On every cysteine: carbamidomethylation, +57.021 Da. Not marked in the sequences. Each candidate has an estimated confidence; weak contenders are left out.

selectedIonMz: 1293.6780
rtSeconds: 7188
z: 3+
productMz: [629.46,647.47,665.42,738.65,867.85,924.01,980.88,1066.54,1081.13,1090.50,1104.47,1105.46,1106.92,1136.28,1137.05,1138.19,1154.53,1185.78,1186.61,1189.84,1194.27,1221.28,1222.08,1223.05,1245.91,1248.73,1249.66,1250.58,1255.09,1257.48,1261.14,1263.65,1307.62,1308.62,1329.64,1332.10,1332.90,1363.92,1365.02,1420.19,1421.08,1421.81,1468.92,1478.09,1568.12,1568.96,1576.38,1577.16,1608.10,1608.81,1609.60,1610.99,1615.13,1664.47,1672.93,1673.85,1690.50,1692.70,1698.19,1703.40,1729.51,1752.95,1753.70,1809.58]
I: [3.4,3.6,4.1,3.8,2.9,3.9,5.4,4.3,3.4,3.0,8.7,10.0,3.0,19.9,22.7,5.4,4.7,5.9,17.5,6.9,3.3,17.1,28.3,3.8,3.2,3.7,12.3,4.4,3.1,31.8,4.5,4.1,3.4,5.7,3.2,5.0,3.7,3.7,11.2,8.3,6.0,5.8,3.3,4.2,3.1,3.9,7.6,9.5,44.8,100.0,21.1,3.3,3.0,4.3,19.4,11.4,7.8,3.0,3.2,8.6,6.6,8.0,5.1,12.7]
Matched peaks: {"b6": 665.42, "y19 2+": 1136.28, "y20 2+": 1185.78, "y21 2+": 1221.28, "b24 2+": 1329.64, "y24 2+": 1363.92, "y25 2+": 1420.19, "y26 2+": 1478.09, "y28 2+": 1608.10, "b15": 1608.81}
Ranking:
#1 TASYLEPYDLLTAAVPITDTLYVM(+15.99)LKIEGQHQLR: 0.90
Molecular formula: C176H280N42O54S | Monoisotopic mass: 3878.0176 Da | Mass error: -1.4 ppm | Share of listed intensity explained: 35% | Cleavages seen: 8 of 33 | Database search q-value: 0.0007 | Stretches of unproven order: T1-E6, P7-Y8, L11-A13, P16-M24, L25-R34

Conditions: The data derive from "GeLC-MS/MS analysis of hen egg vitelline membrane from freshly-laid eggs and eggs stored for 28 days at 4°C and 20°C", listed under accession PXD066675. The sample material stems from Gallus gallus. Experimental condition: strain: Lohmann Tradition laying hens; material: egg vitelline membrane; time: 28 days storage; treatment: storage at 20 °C. Proteins were digested with trypsin. Run on LTQ Orbitrap Velos. Fragments were measured at unit resolution, so match them within 0.5 m/z.